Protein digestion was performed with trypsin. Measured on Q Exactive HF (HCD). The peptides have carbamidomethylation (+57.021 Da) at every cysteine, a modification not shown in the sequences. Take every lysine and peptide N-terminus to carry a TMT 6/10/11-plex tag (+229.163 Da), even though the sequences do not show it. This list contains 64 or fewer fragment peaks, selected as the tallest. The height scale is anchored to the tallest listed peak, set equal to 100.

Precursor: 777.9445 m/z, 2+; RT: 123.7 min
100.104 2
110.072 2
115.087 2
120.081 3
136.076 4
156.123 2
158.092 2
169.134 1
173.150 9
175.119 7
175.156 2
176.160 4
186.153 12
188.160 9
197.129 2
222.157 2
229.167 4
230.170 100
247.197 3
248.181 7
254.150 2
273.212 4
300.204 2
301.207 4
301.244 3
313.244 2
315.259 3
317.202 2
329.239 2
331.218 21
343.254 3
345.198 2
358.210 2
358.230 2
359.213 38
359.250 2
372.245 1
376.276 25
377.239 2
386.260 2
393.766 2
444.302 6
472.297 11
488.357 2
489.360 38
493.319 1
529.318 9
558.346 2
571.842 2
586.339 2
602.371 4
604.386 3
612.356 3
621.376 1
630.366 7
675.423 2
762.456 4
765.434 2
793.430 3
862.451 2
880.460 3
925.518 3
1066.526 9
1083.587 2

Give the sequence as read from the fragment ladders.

In neutral form, the 2+ precursor at m/z 777.9445 has a mass of 1553.874 Da.

The y series goes from the C-terminus, and its starting value is water plus a proton (19.018):
y1 376.276: +357.258 = K(+229.16)
y2 489.360: +113.084 = L/I
y3 604.386: +115.026 = D
y4 675.423: +71.037 = A
y5 762.456: +87.033 = S
y6 925.518: +163.062 = Y
y8 1083.587: +158.069 = a mass that would fit A + S, or G + T
Last y ion to whole peptide (MH+): 471.29 = a mass that would fit E + L/I, after taking off the terminal +229.16

In the b series, reading runs from the N-terminus and begins at a proton (1.007):
b1 359.213: +358.206 = E with the terminal +229.16
b2 472.297: +113.084 = L/I
b3 529.318: +57.021 = G
b4 630.366: +101.048 = T
b5 793.430: +163.064 = Y
b6 880.460: +87.030 = S
b(n) 1066.526: +186.066 = a mass that would fit W, or A + D, or E + G
Gap from the last b ion to MH+ - H2O: 470.35 = a mass that would fit K(+229.16) + L/I

The match is ELGTYSADLK (calculated mass 1553.871 Da). These steps cannot tell L from I.

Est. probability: 0.99
Identified fragments:
136.08,imm(Y)
230.17,tag ion
331.22,a(1)
359.21,b(1)
359.25,y(1)-17
376.28,y(1)
444.30,a(2)
472.30,b(2)
489.36,y(2)
529.32,b(3)
602.37,a(4)
604.39,y(3)
612.36,b(4)-18
630.37,b(4)
675.42,y(4)
762.46,y(5)
765.43,a(5)
793.43,b(5)
862.45,b(6)-18
880.46,b(6)
925.52,y(6)
1066.53,b(8)
1083.59,y(8)